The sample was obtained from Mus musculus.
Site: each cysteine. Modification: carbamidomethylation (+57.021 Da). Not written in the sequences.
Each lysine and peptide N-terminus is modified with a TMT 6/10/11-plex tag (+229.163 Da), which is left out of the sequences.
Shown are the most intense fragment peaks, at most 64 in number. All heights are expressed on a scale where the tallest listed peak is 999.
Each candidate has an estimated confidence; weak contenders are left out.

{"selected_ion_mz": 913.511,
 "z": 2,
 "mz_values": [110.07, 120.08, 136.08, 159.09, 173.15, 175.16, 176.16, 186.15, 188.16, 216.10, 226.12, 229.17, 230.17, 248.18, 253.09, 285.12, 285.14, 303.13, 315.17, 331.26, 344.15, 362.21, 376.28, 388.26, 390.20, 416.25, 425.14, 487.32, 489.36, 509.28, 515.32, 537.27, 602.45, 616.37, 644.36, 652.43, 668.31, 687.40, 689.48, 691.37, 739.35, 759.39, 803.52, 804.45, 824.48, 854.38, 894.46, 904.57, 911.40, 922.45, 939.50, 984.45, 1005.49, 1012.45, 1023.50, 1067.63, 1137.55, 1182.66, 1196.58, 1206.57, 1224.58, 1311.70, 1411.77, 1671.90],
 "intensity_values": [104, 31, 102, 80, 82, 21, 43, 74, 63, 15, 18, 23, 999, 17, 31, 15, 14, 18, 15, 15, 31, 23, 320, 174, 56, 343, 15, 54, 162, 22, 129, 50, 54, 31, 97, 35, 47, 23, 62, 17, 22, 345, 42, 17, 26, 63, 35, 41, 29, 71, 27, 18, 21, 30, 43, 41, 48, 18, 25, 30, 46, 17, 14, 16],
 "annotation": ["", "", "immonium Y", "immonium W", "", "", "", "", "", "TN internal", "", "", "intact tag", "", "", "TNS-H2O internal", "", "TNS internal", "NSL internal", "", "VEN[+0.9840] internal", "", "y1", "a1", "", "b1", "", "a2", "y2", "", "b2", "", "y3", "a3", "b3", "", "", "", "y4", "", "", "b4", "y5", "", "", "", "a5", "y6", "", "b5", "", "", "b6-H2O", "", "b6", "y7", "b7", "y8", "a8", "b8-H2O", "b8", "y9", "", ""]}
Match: WVEN[+0.9840]YTNSLLK
Reliability: near certain
Also possible: none in contention
Mods: deamidation on N4 | Calculated mass: 1825.0027 Da | Share of listed intensity explained: 76% | Taxon: Mus musculus